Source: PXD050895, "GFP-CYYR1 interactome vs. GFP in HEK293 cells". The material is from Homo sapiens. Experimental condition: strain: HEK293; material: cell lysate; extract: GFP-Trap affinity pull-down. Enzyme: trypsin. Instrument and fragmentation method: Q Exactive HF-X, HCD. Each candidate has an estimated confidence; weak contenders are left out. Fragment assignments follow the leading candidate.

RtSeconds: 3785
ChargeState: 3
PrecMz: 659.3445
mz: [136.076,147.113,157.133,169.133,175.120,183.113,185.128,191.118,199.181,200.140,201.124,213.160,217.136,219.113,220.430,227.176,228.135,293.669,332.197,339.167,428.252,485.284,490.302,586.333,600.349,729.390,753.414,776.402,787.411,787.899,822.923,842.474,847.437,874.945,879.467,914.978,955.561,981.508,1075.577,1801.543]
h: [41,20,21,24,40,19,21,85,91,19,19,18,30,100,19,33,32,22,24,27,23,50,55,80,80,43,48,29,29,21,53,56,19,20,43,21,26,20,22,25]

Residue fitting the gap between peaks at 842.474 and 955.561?
The match is leucine or isoleucine (L/I): gap 113.087, residue mass 113.084.

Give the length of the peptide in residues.
18 residues in total.

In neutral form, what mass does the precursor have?
The expression (m/z − 1.00728) × 3 evaluates to 1975.012 Da.

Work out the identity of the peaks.
y1 +R (175.12); y5 (600.35); y6 +E (729.39); y7 +I (842.47); y8 +I (955.56); y14^2+ (787.41); y15^2+ +A (822.92); y16^2+ +L (879.47); y17^2+ +A (914.98); b2 +FA (219.11); b3 +L (332.20); y4-18 (485.28); a2 (191.12); int(AL-28) (157.13); int(AL) (185.13); int(II-28) (199.18); int(II) (227.18)

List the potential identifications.
FALACNASDKIIEPIQSR (confidence 99%)